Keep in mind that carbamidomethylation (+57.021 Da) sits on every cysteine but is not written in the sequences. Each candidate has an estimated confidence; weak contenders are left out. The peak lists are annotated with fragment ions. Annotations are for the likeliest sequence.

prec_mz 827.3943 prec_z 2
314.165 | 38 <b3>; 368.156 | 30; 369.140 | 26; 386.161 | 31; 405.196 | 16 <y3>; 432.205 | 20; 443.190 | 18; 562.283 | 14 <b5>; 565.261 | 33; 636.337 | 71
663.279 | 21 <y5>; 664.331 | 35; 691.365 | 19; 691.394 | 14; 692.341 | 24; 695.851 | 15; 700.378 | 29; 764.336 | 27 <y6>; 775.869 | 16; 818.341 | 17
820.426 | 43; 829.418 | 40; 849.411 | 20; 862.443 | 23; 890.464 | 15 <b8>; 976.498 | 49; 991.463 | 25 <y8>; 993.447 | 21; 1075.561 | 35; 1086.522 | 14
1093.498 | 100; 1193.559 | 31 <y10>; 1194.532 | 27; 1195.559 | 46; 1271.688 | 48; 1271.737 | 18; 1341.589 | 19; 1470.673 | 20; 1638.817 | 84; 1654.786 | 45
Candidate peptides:
#1 IAEFTTNLTEEEEK | 99%
PTMs: none
Molecular formula: C71H112N16O29
Monoisotopic mass: 1652.7781 Da
Cleavages seen: 7 of 13
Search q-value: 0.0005
Organism: Homo sapiens
Observed mass: 1652.774 Da
Order taken from the database: I1-E3, N7-L8, E12-K14

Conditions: The sample derives from Homo sapiens. The sample: strain: FreeStyle 293-F; material: cells; treatment: glucagon (1-29); dose: 1 µM; time: 10 min. The sample was digested using trypsin.